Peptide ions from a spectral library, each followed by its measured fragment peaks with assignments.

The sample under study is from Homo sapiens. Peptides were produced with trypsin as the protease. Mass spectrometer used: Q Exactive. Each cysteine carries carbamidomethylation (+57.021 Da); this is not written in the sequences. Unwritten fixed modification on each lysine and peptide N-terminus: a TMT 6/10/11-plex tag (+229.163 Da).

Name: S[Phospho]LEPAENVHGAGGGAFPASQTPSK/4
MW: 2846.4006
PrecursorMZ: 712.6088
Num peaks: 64
110.071 34 imm. H
120.081 29 imm. F
141.102 17 int(PA-CO)
167.081 4
169.097 19 int(PA)
175.156 5
176.159 9
188.159 4
195.087 4 int(HG)
213.087 5
216.098 7 int(SQ)
230.170 41 intact tag
238.118 9 int(PAS-H2O)
256.129 7 int(PAS)
280.684 13 y(3)++
299.191 8
376.275 32 y(1)
384.187 5 int(PASQ)
397.168 6 b(1)
412.182 5 int(PAEN)
412.275 7 b(2)-H3PO4
463.307 40 y(2)
480.231 4
508.226 5
541.318 16 b(3)-H3PO4
559.323 5
560.360 100 y(3)
594.814 6 b(9)-H3PO4++
600.355 5
623.324 10 b(10)-H3PO4++
627.298 5
631.396 4
639.294 25 b(3)
643.801 7 b(9)++
655.293 5
658.842 5 b(11)-H3PO4++
661.407 18 y(4)
663.901 7
672.312 11 b(10)++
707.830 8 b(11)++
714.397 17
728.413 5
744.374 14 b(14)-H3PO4++
753.380 5
765.899 6
779.894 12 b(15)-H3PO4++
788.898 6
793.363 16 b(14)++
807.383 4 b(5)
813.466 4
814.883 7
828.881 15 b(15)++
838.451 5 b(6)-H3PO4
839.431 6
853.426 5 b(16)-H3PO4++
888.419 5
902.414 5 b(16)++
936.425 6 b(6)
952.492 13 b(7)-H3PO4
1023.567 5
1050.467 8 b(7)
1051.562 14 b(8)-H3PO4
1121.540 4 a(8)
1149.537 12 b(8)
Estimated confidence: 0.99

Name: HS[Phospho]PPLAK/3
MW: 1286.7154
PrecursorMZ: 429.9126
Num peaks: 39
110.071 3 imm. H
139.086 1
167.081 1
170.120 10
175.119 2
175.156 2
176.159 4
183.149 3 int(PL-CO)
184.118 4 b(1)++
188.159 3
204.631 4
211.144 1 int(PL)
218.628 9 b(2)-H3PO4++
230.170 22 intact tag
238.152 1
244.152 1
247.196 1
248.180 2
252.656 3
253.157 100
267.155 16 b(3)-H3PO4++
267.617 1 b(2)++
299.191 1
301.684 7
331.253 1
339.233 2 a(1)
350.671 1
360.027 1
367.228 4 b(1)
376.275 17 y(1)
408.254 3
435.248 1
436.250 35 b(2)-H3PO4
447.312 36 y(2)
454.260 1
489.313 2
533.303 5 b(3)-H3PO4
560.396 14 y(3)
657.448 9 y(4)
Estimated confidence: 0.99

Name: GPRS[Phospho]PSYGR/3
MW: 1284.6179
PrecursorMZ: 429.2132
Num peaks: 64
112.087 58 imm. R-NH3
115.086 23
116.070 18
136.075 44 imm. Y
139.086 25
140.082 11
157.097 12 int(PS-CO)
158.092 34 y(1)-NH3
167.081 21 int(PS-H2O)
172.107 11
173.092 9
175.119 74 y(1)
185.092 18 int(PS)
212.139 9
215.113 24 y(2)-NH3
223.107 17
230.170 42 intact tag
232.139 17 y(2)
249.665 12
256.678 13
269.170 9
270.676 63 b(3)++
279.681 17
287.191 81 b(1)
291.189 13
300.194 55
305.186 55 b(4)-H3PO4++
313.201 9
314.192 14
322.533 9
330.144 12
331.202 16
336.880 9
340.178 17
369.225 13
378.177 11 y(3)-NH3
384.238 10
385.274 9
395.204 26 y(3)
396.554 25 precursor-H3PO4+++
401.270 44
402.558 26
406.233 11
413.759 11
440.281 30
456.220 11
464.226 10 y(4)-H2O
473.768 10
482.233 66 y(4)
498.323 11
515.762 22
523.320 25 b(3)-NH3
524.270 13
524.771 24
532.295 14
535.299 16
562.263 9 y(5)-NH3
579.287 100 y(5)
610.353 10
648.309 28 y(6)-H3PO4
666.317 9
754.567 10
967.229 10
1187.458 10
Estimated confidence: 0.99

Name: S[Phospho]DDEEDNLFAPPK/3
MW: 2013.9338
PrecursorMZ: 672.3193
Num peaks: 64
120.080 38 imm. F
141.101 8
175.156 5
176.159 12
188.159 6
227.065 5 int(DE-H2O)
230.077 4 int(DN)
230.169 60 intact tag
237.167 7 y(2)++
245.076 4 int(DE)
248.180 5
285.693 14 y(3)++
287.690 4
341.110 3
350.187 8
359.031 4
376.274 100 y(1)
383.173 14
386.258 16
406.727 11
411.168 7
412.275 3
435.240 10
447.312 11
473.327 72 y(2)
477.322 12
489.358 7
491.302 5
511.126 6
512.193 4 b(2)
529.246 11 b(3)-H3PO4
539.228 5
542.277 4
542.771 4
546.379 8
547.254 5
551.283 5
556.367 3
570.379 49 y(3)
574.374 32
583.279 20
587.323 6
592.284 12
600.300 5
610.193 4
627.218 14 b(3)
628.207 6
638.187 4
641.416 13 y(4)
658.287 7 b(4)-H3PO4
709.262 4
728.271 5 a(4)
756.260 17 b(4)
762.286 4
787.330 7 b(5)-H3PO4
885.306 7 b(5)
902.354 14 b(6)-H3PO4
920.365 5
1000.328 17 b(6)
1016.394 21 b(7)-H3PO4
1034.405 5
1101.480 4
1114.373 20 b(7)
1129.481 4 b(8)-H3PO4
Estimated confidence: 0.99